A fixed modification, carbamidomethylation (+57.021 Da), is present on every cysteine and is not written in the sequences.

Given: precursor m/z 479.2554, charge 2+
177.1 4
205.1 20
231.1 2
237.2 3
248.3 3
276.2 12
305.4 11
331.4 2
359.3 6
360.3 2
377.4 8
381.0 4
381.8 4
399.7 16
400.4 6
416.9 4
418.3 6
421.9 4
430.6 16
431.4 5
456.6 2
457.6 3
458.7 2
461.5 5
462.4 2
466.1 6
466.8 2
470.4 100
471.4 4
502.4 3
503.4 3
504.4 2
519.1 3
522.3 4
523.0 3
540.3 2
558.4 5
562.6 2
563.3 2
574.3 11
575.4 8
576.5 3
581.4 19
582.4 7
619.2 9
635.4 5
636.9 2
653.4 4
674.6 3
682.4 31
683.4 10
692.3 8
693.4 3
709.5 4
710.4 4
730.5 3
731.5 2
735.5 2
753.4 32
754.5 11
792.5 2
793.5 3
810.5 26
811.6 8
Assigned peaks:
y3: 305.4
y4: 418.3
y5: 581.4
y6: 682.4
y7: 753.4
y8: 810.5
b2: 205.1
b3: 276.2
b5: 540.3
b6: 653.4
b7: 710.4
y7-H2O: 735.5
y8-H2O: 792.5
b4-H2O: 359.3
b5-H2O: 522.3
b6-H2O: 635.4
b7-H2O: 692.3
a2: 177.1
precursor-H2O²⁺: 470.4
b4-H2O+i: 360.3
y5+i: 582.4
y6+i: 683.4
b7-H2O+i: 693.4
y7+i: 754.5
Peptide call: FGATYIGTK (prob. 99%)
PTMs: none
Elemental formula: C45H68N10O13
Monoisotopic mass: 956.4967 Da
Precursor mass error: -0.5 ppm
Explained intensity: 65%
Bond coverage: 7 of 8
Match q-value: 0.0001
Order not shown by the fragments: T8-K9

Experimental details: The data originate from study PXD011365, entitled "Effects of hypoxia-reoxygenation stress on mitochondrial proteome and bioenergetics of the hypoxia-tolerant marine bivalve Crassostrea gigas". Organism of origin: Magallana gigas. Experimental condition: material: gill mitochondria; extract: phosphoprotein-enriched mitochondrial proteins. enzyme=trypsin. Expect fragment mass errors of up to 0.5 m/z.